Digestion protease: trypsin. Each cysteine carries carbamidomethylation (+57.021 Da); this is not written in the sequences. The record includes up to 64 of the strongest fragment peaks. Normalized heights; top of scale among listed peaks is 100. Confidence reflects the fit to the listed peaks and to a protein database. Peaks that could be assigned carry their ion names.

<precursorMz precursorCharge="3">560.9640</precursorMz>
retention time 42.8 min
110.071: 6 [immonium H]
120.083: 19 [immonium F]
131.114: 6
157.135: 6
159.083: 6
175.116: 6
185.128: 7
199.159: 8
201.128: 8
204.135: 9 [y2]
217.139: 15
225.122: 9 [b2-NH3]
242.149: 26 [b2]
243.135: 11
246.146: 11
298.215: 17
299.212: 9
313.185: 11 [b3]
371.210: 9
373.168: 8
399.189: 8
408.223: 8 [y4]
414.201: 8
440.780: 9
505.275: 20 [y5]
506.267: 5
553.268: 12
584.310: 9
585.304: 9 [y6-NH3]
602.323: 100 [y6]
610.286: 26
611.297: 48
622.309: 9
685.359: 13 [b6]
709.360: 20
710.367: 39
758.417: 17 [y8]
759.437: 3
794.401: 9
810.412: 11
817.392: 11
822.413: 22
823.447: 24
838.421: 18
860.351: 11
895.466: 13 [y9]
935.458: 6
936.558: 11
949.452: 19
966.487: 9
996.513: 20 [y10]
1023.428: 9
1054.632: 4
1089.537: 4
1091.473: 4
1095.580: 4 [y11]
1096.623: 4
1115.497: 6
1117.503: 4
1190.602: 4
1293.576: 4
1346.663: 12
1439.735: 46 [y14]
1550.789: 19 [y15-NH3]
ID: LQASWVTHGVPPGFGK (0.99)
PTMs: none | Explained intensity: 40% | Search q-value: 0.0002 | Precursor neutral mass: 1679.870 Da